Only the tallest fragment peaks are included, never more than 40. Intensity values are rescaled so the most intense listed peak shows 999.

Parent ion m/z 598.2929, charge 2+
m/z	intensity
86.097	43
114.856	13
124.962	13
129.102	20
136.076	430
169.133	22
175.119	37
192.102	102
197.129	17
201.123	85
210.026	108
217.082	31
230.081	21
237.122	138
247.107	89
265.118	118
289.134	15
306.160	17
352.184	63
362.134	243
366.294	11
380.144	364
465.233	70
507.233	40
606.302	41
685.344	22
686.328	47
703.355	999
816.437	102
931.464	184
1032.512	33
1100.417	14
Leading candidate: YTDIPVSNMR (0.99)
PTMs: none | Calculated mass: 1194.5703 Da | Precursor mass error: +0.8 ppm | Cleavages seen: 8 of 9 | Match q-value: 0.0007 | Termini: one end was not made by the enzyme
Ions assigned: 86.10: imm(L/I), 136.08: imm(Y), 169.13: internal PV-28, 175.12: y1, 197.13: internal PV, 217.08: internal TD, 237.12: a2, 247.11: b2-18, 265.12: b2, 289.13: y2-17, 306.16: y2, 352.18: y6^2, 362.13: b3-18, 380.14: b3, 507.23: y4, 606.30: y5, 685.34: y6-18, 686.33: y6-17, 703.36: y6, 816.44: y7, 931.46: y8, 1032.51: y9

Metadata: Species in the dataset: Leishmania tarentolae and Trypanosoma cruzi cruzi. The digestion used trypsin. Instrument = Q Exactive.